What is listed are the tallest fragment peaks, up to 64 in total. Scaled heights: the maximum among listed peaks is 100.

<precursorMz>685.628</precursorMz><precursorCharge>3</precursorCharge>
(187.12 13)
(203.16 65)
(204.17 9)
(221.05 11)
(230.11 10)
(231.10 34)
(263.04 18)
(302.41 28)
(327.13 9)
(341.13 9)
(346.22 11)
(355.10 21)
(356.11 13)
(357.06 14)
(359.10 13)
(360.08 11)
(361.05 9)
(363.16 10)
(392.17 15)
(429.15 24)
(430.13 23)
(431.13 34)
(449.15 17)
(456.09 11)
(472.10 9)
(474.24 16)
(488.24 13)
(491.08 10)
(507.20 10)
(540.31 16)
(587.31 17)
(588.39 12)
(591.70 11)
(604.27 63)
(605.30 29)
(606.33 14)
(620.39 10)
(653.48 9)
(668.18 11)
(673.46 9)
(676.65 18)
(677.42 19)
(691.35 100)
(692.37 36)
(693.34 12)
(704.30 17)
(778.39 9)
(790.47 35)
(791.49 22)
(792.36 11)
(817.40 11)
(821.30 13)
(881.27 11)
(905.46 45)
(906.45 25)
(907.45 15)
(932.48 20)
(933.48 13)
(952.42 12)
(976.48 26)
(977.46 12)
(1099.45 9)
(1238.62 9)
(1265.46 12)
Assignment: VMAGETDIDM(+15.99)ADVSPDNMK
Certainty: almost certain
Modifications: oxidation on M10
Calculated monoisotopic mass: 2053.8642 Da
From protein: Extracellular solute-binding protein family 5 (Ccel_1768, B8I2X6)
Position in protein: 293-311
Observed mass: 2053.862 Da
Residues whose order the peaks leave open: V1-M2, A3-E5, T6-D7, N17-K19
Annotated peaks: a2 = 203.16, b2 = 231.10, y6^2 = 346.22, y3 = 392.17, b5 = 488.24, y4 = 507.20, b10^2 = 540.31, y5-NH3 = 587.31, y5 = 604.27, y5 iso1 = 605.30, y12^2 = 676.65, y6 = 691.35, y6 iso1 = 692.37, b7 = 704.30, y7 = 790.47, y7 iso1 = 791.49, b8 = 817.40, y8 = 905.46, y8 iso1 = 906.45, b9 = 932.48, b9 iso1 = 933.48, y9 = 976.48, y9 iso1 = 977.46, y11 = 1238.62, b12 = 1265.46

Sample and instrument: Sample details: organism: Ruminiclostridium cellulolyticum + Desulfovibrio vulgaris + Methanospirillum hungatei + Methanosaeta concilii; strain: H10 + Hildenborough + JF-1 + GP6; material: cells (quad-culture cell pellet); medium: modified VM medium with 10 g/L cellulose. Digestion enzyme: trypsin. Peptides were fragmented with HCD and the spectra were recorded on LTQ Orbitrap Elite. Fragment tolerance: 0.5 m/z.